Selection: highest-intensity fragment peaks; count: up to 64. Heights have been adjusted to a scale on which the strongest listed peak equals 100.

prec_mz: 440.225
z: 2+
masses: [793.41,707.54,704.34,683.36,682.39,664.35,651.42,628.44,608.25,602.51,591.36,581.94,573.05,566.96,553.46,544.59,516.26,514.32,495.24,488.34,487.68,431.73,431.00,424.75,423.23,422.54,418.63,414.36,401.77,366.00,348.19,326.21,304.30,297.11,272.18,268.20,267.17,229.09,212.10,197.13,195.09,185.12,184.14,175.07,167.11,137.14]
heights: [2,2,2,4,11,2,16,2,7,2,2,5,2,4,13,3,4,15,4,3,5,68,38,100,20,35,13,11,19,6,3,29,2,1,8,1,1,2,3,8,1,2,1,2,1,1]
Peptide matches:
- NNHEIPR (prob. 95%)
Chemical formula: C36H58N14O12 | Calculated monoisotopic mass: 878.4359 Da | Share of listed intensity explained: 27% | Bonds covered: 5 of 6 | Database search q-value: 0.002 | Order not fixed by the main ion series: none
Peak labels: {"175.07": "y1+", "212.10": "b2-NH3+", "229.09": "b2+", "272.18": "y2+", "326.21": "y5++", "348.19": "b3-H2O+", "431.00": "prec-H2O++", "495.24": "b4+", "514.32": "y4+", "591.36": "b5-NH3+", "608.25": "b5+", "651.42": "y5+"}

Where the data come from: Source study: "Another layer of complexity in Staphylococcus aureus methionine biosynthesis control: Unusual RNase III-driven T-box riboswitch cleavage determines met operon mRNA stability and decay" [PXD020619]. Organism(s): Staphylococcus aureus subsp. aureus str. Newman. Sample details: strain: Newman; material: cells; medium: chemically defined medium without methionine; treatment: methionine addition after methionine deprivation; dose: 10 mM methionine. The peptides come from proteins digested with trypsin. MS2 resolution: low (0.5 m/z tolerance).